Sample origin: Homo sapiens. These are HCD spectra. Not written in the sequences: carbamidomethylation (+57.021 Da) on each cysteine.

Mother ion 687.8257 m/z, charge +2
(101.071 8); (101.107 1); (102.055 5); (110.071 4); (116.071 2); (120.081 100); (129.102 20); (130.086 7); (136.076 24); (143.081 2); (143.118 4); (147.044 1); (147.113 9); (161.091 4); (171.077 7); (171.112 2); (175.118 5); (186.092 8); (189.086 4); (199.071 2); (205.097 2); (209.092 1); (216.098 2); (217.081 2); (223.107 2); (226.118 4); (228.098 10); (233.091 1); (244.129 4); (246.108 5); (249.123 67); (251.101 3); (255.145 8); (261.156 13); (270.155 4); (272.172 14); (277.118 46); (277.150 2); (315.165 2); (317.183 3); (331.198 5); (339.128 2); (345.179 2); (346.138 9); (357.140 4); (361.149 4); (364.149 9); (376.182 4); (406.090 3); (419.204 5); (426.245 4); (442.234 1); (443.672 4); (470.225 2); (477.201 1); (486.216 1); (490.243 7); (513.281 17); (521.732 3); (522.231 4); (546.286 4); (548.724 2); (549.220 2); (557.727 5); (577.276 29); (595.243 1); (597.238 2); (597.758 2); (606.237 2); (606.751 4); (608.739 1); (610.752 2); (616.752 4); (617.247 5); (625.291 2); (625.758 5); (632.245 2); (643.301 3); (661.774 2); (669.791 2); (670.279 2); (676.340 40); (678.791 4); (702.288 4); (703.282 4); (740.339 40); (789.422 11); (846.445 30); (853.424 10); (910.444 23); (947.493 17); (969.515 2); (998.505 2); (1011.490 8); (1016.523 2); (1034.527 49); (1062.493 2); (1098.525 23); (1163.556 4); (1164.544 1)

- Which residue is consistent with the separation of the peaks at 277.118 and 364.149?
  The observed gap, 87.031, agrees with the residue mass of serine (S), 87.032.

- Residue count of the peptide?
  Peptide length = 12 residues.

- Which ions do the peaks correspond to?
  175.12 -> y1, 272.17 -> y2, 419.20 -> y3, 490.24 -> y4, 577.28 -> y5, 740.34 -> y6, 853.42 -> y7, 910.44 -> y8, 1011.49 -> y9, 1098.53 -> y10, 277.12 -> b2, 364.15 -> b3, 255.15 -> y2-NH3, 426.25 -> y4-CH4SO, 513.28 -> y5-CH4SO, 676.34 -> y6-CH4SO, 789.42 -> y7-CH4SO, 846.45 -> y8-CH4SO, 947.49 -> y9-CH4SO, 1034.53 -> y10-CH4SO, 346.14 -> b3-H2O, 249.12 -> a2, 143.12 -> GL-CO internal, 161.09 -> ST-CO internal, 171.08 -> ST-H2O internal, 171.11 -> GL internal, 189.09 -> ST internal, 199.07 -> ES-H2O internal, 217.08 -> ES internal, 223.11 -> YS-CO internal, 228.10 -> STG-H2O internal, 233.09 -> YS-H2O internal, 246.11 -> STG internal, 251.10 -> YS internal, 102.06 -> immonium E, 120.08 -> immonium F, 136.08 -> immonium Y

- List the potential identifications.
  FESTGLYSAM(+15.99)PR, 99%